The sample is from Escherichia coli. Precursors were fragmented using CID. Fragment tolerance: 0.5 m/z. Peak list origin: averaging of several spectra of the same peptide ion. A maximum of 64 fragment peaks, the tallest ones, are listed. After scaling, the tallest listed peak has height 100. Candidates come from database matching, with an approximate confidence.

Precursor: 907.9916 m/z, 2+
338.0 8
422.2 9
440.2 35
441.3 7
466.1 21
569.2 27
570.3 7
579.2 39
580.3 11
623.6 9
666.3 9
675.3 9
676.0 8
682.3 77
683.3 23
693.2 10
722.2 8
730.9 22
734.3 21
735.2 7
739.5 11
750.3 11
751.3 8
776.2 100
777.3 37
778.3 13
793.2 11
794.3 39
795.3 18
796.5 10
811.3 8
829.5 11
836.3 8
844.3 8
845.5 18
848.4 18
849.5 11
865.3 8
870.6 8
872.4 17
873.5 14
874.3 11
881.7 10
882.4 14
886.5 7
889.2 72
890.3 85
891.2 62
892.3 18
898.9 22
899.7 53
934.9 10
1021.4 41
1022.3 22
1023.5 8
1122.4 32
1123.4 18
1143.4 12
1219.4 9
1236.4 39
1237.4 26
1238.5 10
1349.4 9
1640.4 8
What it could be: {"Q(pyro)LIQLNTLPELEQHR": "near certain"}
Formula: C80H131N23O25
Calculated monoisotopic mass: 1813.9686 Da
Share of listed intensity explained: 53%
Bonds covered: 9 of 14
From protein: HTH-type transcriptional regulator MalT (malT, P06993)
Species: Escherichia coli
Residues whose order the peaks leave open: Q1-I3, L8-P9, Q13-R15
Peak assignments:
b3+: 338.0
y3+: 440.2
y3+ isotope: 441.3
b4+: 466.1
y4+: 569.2
y4+ isotope: 570.3
b5+: 579.2
b5+ isotope: 580.3
y11-H2O++: 666.3
b6-H2O+: 675.3
y5+: 682.3
y5+ isotope: 683.3
b6+: 693.2
y12++: 739.5
y6-H2O+: 793.2
b7+: 794.3
b7+ isotope: 795.3
y6+: 811.3
b8-NH3+ or y7-H2O+: 890.3
precursor-H2O++: 898.9
precursor-NH3++: 899.7
y8+: 1021.4
y8+ isotope: 1022.3
y9+: 1122.4
y9+ isotope: 1123.4
y10-NH3+: 1219.4
y10+: 1236.4
y10+ isotope: 1237.4